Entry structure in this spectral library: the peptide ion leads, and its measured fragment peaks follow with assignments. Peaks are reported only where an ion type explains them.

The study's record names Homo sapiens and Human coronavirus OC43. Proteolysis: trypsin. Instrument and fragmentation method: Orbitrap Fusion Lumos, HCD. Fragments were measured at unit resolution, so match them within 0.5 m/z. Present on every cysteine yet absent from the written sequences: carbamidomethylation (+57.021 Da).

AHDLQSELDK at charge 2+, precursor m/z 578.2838
110.15: 0.16 = imm H
129.18: 0.20 = y1-H2O
147.14: 0.31 = y1
181.19: 0.28 = a2
209.21: 0.87 = b2
244.24: 0.04 = y2-H2O
262.23: 0.22 = y2
306.22: 0.07 = b3-H2O
324.19: 0.33 = b3
375.28: 0.15 = y3
376.30: 0.04 = y3 isotope
409.28: 0.05 = a4
437.31: 0.13 = b4
504.32: 0.10 = y4
542.91: 0.87 = y9++
565.26: 0.09 = b5
569.30: 0.09 = prec-H2O++
591.48: 0.19 = y5
652.30: 0.05 = b6
719.42: 0.15 = y6
781.47: 0.12 = b7
832.65: 0.35 = y7
877.44: 0.06 = b8-NH3
894.42: 0.04 = b8
947.55: 1.00 = y8
948.67: 0.21 = y8 isotope
1009.61: 0.07 = b9
P(correct): 0.99

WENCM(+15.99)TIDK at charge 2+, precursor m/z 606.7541
147.13: 0.32 = y1
244.18: 0.16 = y2-H2O
262.25: 0.44 = y2
288.18: 0.34 = a2
316.25: 0.29 = b2
413.25: 0.14 = b3-NH3
476.29: 0.43 = y4
783.50: 0.15 = y6
897.49: 1.00 = y7
1008.46: 0.25 = y8-H2O
1026.52: 0.62 = y8
P(correct): 0.99

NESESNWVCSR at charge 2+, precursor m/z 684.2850
159.10: 0.03 = imm W
175.23: 0.08 = y1
216.20: 0.40 = a2
226.18: 0.15 = b2-H2O
244.16: 0.38 = b2
262.20: 0.09 = y2
313.16: 0.11 = b3-H2O
331.16: 0.09 = b3
405.23: 0.06 = y3-NH3
422.28: 0.38 = y3
423.23: 0.03 = y3 isotope
442.25: 0.06 = b4-H2O
521.30: 0.34 = y4
522.10: 0.05 = y4 isotope
675.48: 0.16 = prec-H2O++
689.35: 0.03 = y5-H2O
707.55: 0.29 = y5
804.44: 0.03 = y6-NH3
821.42: 0.25 = y6
822.34: 0.06 = y6 isotope
830.41: 0.03 = b7-NH3
847.39: 0.03 = b7
908.47: 0.54 = y7
909.55: 0.11 = y7 isotope
1037.51: 0.29 = y8
1038.55: 0.08 = y8 isotope
1107.47: 0.08 = y9-NH3
1124.77: 1.00 = y9
P(correct): 0.99